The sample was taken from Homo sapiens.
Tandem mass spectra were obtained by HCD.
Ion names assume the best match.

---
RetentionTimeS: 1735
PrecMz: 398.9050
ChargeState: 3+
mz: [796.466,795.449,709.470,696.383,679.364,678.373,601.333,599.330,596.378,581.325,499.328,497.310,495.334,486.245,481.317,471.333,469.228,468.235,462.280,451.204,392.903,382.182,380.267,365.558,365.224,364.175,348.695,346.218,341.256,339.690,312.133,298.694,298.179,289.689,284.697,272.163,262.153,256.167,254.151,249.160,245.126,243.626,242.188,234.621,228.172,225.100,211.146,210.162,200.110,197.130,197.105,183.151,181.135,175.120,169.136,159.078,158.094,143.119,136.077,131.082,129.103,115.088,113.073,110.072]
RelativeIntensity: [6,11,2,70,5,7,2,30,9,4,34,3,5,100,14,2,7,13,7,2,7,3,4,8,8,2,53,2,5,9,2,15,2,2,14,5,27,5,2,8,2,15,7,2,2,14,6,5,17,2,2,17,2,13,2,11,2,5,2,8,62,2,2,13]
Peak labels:
175.120 y1+
262.153 y2+
200.110 y3++
486.245 y4+
243.626 y4++
599.330 y5+
696.383 y6+
348.695 y6++
795.449 y7+
462.280 y8++
346.218 y9+++
365.224 y10+++
159.078 b2+
272.163 b3+
499.328 b5+
596.378 b6+
298.694 b6++
709.470 b7+
158.094 y1-NH3+
245.126 y2-NH3+
382.182 y3-NH3+
468.235 y4-H2O+
234.621 y4-H2O++
581.325 y5-H2O+
678.373 y6-H2O+
339.690 y6-H2O++
254.151 b3-H2O+
481.317 b5-H2O+
289.689 b6-H2O++
131.082 a2+
471.333 a5+
392.903 parent-H2O+++
169.136 int. VP-CO
183.151 int. PL-CO
197.105 int. SH-CO
197.130 int. VP
211.146 int. PL
225.100 int. SH
228.172 int. KV
242.188 int. LK
298.179 int. PLS
312.133 int. SHS
341.256 int. LKV
110.072 H immonium
365.558 y10+++ iso1
First choice: TGLKVPLSHSR
Match confidence: 99%
Chemical formula: C52H91N17O15 | Calculated mass: 1193.6881 Da | Error: +4.3 ppm | Cleavages seen: 10 of 10 | Source protein: Cathepsin K (CTSK, P43235) | Protein positions: 91-101 | Taxon: Homo sapiens | Order not fixed by the main ion series: none